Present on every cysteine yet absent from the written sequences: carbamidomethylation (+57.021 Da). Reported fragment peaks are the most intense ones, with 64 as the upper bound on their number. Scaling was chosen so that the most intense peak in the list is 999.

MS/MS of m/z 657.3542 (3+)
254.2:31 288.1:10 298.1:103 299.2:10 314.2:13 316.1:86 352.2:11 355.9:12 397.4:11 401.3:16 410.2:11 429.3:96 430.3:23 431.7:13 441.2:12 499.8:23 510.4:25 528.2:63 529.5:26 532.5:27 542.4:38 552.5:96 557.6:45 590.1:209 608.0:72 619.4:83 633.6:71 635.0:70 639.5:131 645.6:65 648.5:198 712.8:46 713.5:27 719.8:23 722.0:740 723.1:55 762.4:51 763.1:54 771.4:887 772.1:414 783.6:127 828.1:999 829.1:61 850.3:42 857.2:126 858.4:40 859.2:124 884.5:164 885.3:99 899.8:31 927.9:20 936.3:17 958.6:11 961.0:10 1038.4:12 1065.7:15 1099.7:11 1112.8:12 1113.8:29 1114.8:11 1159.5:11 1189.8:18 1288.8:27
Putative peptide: DSLLVIDSEK(+8.01)NDK(+8.01)NEVK(+8.01), confident
Calculated mass: 1969.0430 Da | Cleavages seen: 8 of 16 | Organism: Staphylococcus aureus | Neutral mass: 1969.041 Da | Order taken from the database: I6-D7, S8-E9, K10-E15, V16-K17
Annotation: y2 254.2 | y8++ 499.8 | y10++ 608.0 | y12++ 722.0 | y13++ 771.4 | y14++ 828.1 | y14+++ 552.5 | y15++ 884.5 | y15+++ 590.1 | y16++ 927.9 | y16+++ 619.4 | b3 316.1 | b4 429.3 | b5 528.2 | b15++ 859.2 | y12-H2O++ 712.8 | y13-H2O++ 762.4 | b3-H2O 298.1 | b5-H2O 510.4 | b4 M+1 430.3

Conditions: The sample analysed here came from Staphylococcus aureus subsp. aureus str. Newman. Experimental condition: strain: Newman; material: cells; medium: chemically defined medium without methionine; treatment: methionine addition after methionine deprivation; dose: 10 mM methionine. Proteins were cut into peptides with trypsin. Low-resolution MS/MS; allow 0.5 m/z on fragment masses.